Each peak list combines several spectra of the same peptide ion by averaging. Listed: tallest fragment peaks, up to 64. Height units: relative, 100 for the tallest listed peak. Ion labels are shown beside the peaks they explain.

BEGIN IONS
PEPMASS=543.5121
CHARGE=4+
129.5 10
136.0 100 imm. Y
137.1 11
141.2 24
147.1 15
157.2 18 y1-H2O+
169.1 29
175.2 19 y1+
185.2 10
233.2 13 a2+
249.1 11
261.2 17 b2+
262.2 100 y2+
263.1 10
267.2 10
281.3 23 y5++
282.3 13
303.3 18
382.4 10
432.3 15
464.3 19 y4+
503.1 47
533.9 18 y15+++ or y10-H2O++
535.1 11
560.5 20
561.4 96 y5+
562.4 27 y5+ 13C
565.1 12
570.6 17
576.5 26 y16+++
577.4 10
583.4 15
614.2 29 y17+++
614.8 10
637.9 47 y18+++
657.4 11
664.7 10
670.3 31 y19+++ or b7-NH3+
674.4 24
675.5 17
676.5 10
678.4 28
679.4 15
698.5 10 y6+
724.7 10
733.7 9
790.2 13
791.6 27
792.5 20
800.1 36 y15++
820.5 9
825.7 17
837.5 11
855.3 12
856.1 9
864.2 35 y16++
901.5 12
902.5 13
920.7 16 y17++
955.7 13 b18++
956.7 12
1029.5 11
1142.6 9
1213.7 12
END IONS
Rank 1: YPALQGGRPFAGEEHPSDSR (0.99)
Backbone bonds with an ion: 9 of 19

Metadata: Taxonomy: Zea mays. The experiment used HCD for fragmentation. Fragment m/z values are accurate only to about 0.5.